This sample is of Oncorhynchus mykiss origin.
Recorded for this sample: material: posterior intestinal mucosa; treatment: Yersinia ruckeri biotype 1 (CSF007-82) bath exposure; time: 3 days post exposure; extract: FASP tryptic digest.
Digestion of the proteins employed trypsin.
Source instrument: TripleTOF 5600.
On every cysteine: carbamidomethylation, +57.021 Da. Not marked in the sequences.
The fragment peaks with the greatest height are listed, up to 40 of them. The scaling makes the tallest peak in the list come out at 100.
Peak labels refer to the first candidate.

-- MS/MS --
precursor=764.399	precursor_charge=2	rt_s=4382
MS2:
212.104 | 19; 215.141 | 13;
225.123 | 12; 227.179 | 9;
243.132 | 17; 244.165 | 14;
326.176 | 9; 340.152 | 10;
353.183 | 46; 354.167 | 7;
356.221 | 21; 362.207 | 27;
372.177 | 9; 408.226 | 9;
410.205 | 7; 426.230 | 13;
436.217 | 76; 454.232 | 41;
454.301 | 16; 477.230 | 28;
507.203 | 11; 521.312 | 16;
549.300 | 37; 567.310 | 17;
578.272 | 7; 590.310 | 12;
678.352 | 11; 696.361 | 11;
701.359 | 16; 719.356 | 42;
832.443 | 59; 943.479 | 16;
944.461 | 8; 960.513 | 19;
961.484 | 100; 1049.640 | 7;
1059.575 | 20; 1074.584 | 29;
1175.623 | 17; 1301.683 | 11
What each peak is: 362.207 y(3), 477.230 y(4), 590.310 y(5), 719.356 y(6), 832.443 y(7), 961.484 y(8), 1074.584 y(9), 1175.623 y(10), 225.123 b(2), 353.183 b(3), 454.232 b(4), 567.310 b(5), 696.361 b(6), 701.359 y(6)-H2O, 943.479 y(8)-H2O, 944.461 y(8)-NH3, 436.217 b(4)-H2O, 549.300 b(5)-H2O, 678.352 b(6)-H2O, 215.141 internal TL, 354.167 internal EIE-H2O, 356.221 internal LEI, 372.177 internal EIE
Possible sequences:
1. [-17.0265]-QLQTLEIELDSQK (99%)
Molecular formula: C66H110N16O25
Monoisotopic mass: 1526.7828 Da
Matched intensity: 75%
Measured neutral mass: 1526.783 Da
Order taken from the database: Q1-L2, S11-K13